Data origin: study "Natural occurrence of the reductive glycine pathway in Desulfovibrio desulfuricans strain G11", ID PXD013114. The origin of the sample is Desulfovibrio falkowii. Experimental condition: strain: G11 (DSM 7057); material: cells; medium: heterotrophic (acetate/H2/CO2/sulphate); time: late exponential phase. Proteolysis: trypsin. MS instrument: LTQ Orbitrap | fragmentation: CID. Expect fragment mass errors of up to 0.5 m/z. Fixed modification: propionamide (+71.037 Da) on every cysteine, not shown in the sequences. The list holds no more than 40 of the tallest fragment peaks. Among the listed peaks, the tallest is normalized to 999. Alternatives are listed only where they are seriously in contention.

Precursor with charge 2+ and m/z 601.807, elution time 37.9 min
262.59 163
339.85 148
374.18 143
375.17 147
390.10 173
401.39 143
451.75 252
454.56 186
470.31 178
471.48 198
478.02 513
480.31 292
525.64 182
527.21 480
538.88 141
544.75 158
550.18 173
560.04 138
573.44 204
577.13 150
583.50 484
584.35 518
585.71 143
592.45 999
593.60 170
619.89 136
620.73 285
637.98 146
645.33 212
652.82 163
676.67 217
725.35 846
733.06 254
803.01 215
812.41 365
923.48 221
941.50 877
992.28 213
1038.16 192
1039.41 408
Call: NM[+15.9949]ESPTGPLIK (confidence 99%)
Monoisotopic mass: 1201.6013 Da | Backbone bonds with an ion: 6 of 10 | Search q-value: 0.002 | Protein match: Cytochrome c domain-containing protein (Defa_08780, A0ABQ0E710) | Protein positions: 69-79 | Observed mass: 1201.599 Da | Order not fixed by the main ion series: P5-T6, P8-K11
Annotated peaks: 374.18 is b3-17, 470.31 is y4, 471.48 is y9^2, 478.02 is b4, 527.21 is y5, 544.75 is y10^2, 592.45 is prec-18^2, 725.35 is y7, 733.06 is b7, 812.41 is y8, 923.48 is y9-18, 941.50 is y9, 1039.41 is b10-17